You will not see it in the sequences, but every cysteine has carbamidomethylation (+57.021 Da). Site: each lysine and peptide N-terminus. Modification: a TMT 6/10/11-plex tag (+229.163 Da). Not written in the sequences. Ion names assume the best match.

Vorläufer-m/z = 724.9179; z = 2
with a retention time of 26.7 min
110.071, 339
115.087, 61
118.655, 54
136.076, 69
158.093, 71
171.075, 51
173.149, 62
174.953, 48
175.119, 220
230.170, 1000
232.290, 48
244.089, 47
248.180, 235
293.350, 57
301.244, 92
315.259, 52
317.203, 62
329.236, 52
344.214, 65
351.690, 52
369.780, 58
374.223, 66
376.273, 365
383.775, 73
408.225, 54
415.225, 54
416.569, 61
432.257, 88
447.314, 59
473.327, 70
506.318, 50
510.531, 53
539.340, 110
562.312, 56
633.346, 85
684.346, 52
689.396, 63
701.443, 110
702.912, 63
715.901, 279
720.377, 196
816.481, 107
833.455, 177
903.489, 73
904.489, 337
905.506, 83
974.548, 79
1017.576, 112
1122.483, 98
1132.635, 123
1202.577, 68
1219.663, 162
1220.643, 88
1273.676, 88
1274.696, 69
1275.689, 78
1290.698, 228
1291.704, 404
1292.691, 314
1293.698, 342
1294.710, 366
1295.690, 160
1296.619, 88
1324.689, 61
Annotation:
y1-NH3	158.093
y1	175.119
cleaved tag	230.170
b1	317.203
b2	374.223
y4-NH3	415.225
y4	432.257
b4	562.312
b5	633.346
precursor-H2O^2+	715.901
b6	720.377
y8	816.481
b7	833.455
b8	904.489
y10	974.548
b9	1017.576
y12	1132.635
b12	1274.696
b12 isotope	1275.689
Interpretation: SGTSASLAISGLR
Chance of being right: 99%
Calculated monoisotopic mass: 1447.8197 Da; Mass error: +1.0 ppm; Cleavages seen: 10 of 12; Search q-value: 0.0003; Taxon: Homo sapiens; Observed mass: 1447.821 Da

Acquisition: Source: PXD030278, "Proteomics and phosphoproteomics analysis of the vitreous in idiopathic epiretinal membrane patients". The sample material stems from Homo sapiens. Sample conditions: material: vitreous humor. Digestion was done with trypsin. Run on Orbitrap Exploris 480, fragmented with HCD.